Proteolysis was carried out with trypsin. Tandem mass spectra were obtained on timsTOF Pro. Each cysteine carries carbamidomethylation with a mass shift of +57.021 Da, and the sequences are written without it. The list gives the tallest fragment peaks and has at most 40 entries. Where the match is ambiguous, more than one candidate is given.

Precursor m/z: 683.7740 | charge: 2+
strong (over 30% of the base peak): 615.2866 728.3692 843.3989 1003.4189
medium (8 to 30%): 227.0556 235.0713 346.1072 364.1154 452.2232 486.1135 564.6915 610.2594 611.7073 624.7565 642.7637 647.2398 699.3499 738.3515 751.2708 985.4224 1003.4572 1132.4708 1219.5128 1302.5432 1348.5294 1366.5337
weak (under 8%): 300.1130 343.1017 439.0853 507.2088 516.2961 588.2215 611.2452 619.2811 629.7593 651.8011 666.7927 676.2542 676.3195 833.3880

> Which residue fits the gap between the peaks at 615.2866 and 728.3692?
The residue matching the gap of 113.0826 is leucine or isoleucine (L/I), residue mass 113.0841.

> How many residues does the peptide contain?
Number of residues: 10.

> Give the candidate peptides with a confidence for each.
M(ox)SECDLYYNR [confident, 99%]

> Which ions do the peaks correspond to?
452.22 y3, 615.29 y4, 728.37 y5, 843.40 y6, 1003.42 y7, 1132.47 y8, 1219.51 y9, 610.26 y9²⁺, 235.07 b2, 364.12 b3, 985.42 y7-H2O, 346.11 b3-H2O, 1366.53 prec

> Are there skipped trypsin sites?
None present.

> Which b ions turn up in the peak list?
b2 and b3.

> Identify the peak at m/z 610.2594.
The peak at m/z 610.2594 belongs to y9²⁺, i.e. the last 9 residues (SECDLYYNR), charge 2+.

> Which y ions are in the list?
y3, y4, y5, y6, y7, y8 and y9.